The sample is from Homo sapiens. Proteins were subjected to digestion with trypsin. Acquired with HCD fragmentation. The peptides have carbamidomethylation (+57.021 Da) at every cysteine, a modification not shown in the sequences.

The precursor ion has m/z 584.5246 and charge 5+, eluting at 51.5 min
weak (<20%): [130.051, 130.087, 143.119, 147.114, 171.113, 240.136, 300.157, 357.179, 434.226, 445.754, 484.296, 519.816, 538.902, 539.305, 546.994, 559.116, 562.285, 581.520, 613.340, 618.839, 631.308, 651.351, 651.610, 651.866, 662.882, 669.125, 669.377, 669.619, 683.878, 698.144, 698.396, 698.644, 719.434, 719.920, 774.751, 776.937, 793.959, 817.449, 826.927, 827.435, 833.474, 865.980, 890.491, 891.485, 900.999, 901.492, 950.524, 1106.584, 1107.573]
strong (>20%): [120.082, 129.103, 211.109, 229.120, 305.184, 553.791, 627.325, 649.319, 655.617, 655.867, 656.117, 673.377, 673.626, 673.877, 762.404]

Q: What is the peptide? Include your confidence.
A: (+42.01)-SVAGLKKQFHKASQLFSEKISGAEGTK
Certainty: 99%

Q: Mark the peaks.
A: 120.082 (immonium F) | 129.103 (y1-18) | 130.051 (b1) | 130.087 (y1-17) | 147.114 (y1) | 211.109 (b2-18) | 229.120 (b2) | 300.157 (b3) | 305.184 (y3) | 357.179 (b4) | 434.226 (y4) | 445.754 (y9^2+) | 538.902 (y25^5+) | 553.791 (y11^2+) | 562.285 (y6) | 627.325 (y12^2+) | 631.308 (y7-18) | 649.319 (y7) | 762.404 (y8) | 776.937 (b14^2+) | 826.927 (y16^2+) | 827.435 (y16^2+ iso1) | 833.474 (b15^2+) | 890.491 (y9) | 950.524 (b17^2+) | 1106.584 (y11)